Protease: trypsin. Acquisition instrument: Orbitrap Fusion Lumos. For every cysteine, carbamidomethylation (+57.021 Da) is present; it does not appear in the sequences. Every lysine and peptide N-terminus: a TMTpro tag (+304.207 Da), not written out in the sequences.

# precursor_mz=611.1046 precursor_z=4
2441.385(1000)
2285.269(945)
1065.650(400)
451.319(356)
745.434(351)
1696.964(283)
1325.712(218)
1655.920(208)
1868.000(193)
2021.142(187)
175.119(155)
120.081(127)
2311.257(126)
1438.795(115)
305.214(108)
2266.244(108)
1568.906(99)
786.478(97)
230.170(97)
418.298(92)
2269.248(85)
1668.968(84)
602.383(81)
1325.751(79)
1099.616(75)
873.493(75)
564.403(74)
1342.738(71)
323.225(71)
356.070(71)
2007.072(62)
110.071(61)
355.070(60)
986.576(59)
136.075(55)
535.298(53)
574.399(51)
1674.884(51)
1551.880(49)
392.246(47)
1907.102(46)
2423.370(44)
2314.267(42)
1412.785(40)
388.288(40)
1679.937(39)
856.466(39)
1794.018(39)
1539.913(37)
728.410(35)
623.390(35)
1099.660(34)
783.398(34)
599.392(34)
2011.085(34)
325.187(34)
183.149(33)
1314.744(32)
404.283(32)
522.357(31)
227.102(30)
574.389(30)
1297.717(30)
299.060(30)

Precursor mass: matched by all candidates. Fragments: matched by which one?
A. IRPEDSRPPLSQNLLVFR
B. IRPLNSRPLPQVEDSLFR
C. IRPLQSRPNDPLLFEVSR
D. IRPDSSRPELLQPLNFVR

Option D. Matches (b and y ions) = 5 for A, 4 for B, 4 for C and 19 for D.

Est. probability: 99%
Explained peaks: y1 +R at 175.12, y4 +NFV at 535.30, y6 +PL at 745.43, y7 +Q at 873.49, y8 +L at 986.58, y9 +L at 1099.66, y11 +PE at 1325.75, y14 +SSR at 1655.92, y16 +PD at 1868.00, b1 +I at 418.30, b2 +R at 574.40, b4 +PD at 786.48, b9 at 1342.74, b10++ +L at 728.41, b11 +L at 1568.91, b12 +Q at 1696.96, b13 +P at 1794.02, b14 +L at 1907.10, b15 +N at 2021.14, y7-NH3 at 856.47, y17-NH3 at 2007.07, b7-NH3 at 1099.62, b9-NH3 at 1325.71, b10-NH3 at 1438.80, b11-NH3 at 1551.88, b12-NH3 at 1679.94, a9 at 1314.74, a12 at 1668.97, parent at 2441.39, internal-PLN at 325.19, imm. F at 120.08, whole tag at 305.21